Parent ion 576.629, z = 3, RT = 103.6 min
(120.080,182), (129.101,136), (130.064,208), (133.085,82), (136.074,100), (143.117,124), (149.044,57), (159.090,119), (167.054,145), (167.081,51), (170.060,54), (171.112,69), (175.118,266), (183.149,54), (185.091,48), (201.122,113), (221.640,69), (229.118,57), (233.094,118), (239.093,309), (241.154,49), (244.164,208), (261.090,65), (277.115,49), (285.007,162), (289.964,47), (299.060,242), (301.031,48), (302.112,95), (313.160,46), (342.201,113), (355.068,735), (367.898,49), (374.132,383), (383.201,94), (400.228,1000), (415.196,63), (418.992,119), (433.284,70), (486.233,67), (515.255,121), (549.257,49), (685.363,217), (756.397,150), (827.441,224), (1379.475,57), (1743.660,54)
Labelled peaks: 175.118 y1; 400.228 y3; 515.255 y4; 685.363 y6; 756.397 y7; 827.441 y8; 261.090 b2; 383.201 y3-NH3; 233.094 a2; 342.201 int LID; 415.196 int IDW; 486.233 int DWLA; 159.090 immonium W
Proposed sequence: EMLIDWLAAGIDPQR
Posterior probability: 0.99
PTMs: none; Monoisotopic mass: 1726.8712 Da; Intensity explained: 38%; Order taken from the database: E1-M2, L3-L7, G10-I11, P13-Q14

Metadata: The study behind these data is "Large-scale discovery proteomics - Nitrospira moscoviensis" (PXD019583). The specimen is from Nitrospira moscoviensis. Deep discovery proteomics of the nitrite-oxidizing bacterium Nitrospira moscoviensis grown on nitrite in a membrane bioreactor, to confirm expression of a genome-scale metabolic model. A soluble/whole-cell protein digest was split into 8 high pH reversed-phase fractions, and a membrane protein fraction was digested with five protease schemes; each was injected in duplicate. Sample details: run type: fraction series; strain: M-1; genome: NZ_CP011801.1; material: cells; medium: NOB mineral salts medium with nitrite; setting: membrane bioreactor, steady state; extract: soluble protein fraction, high pH reversed-phase fractionated; fraction: high pH fraction 6. Enzymatic digestion was performed using trypsin. Tandem mass spectra were obtained on Q Exactive.